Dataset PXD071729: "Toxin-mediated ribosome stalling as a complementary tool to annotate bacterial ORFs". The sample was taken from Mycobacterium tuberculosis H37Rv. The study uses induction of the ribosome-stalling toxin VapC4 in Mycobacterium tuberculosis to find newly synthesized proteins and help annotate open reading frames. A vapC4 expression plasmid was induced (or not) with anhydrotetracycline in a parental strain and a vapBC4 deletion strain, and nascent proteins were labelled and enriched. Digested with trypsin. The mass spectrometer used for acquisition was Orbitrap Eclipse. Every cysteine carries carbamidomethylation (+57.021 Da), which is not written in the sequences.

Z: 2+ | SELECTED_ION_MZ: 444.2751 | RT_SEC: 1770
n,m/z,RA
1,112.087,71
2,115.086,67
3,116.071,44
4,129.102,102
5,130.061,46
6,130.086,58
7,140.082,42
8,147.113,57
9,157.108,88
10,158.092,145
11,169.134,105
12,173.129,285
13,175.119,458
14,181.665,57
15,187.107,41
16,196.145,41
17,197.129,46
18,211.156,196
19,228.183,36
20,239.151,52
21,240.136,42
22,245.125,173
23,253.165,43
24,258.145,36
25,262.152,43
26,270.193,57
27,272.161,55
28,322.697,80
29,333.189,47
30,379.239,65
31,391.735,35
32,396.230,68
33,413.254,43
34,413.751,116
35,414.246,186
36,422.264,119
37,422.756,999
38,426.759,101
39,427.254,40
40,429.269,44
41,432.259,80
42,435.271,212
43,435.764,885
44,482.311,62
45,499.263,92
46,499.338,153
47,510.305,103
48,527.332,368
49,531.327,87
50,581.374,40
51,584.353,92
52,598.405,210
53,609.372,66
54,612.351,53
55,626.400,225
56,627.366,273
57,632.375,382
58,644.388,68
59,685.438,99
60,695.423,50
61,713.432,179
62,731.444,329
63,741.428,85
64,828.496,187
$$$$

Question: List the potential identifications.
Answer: RVTGIVSR, very strong, 99%

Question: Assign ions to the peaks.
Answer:
112.087  imm R-NH3
157.108  y1-H2O
158.092  y1-NH3
175.119  y1
187.107  internal VS
228.183  a2
239.151  b2-NH3
240.136  internal VTG-H2O
245.125  y2-NH3
258.145  internal VTG
262.152  y2
272.161  internal TGI
414.246  b4
435.271  precursor-H2O(2+)
435.764  precursor-NH3(2+)
499.338  a5
510.305  b5-NH3
527.332  b5
531.327  y5
598.405  a6
609.372  b6-NH3
626.400  b6
632.375  y6
685.438  a7
695.423  b7-H2O
713.432  b7
731.444  y7

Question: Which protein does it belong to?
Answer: Phosphomethylpyrimidine synthase (thiC, P9WG79), residues 254 to 261.

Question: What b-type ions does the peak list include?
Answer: b4, b5, b6 and b7.

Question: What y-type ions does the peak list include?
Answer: y1, y2, y5, y6 and y7.

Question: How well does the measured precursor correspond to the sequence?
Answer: Theory gives m/z 444.2747; the error is then +0.9 ppm.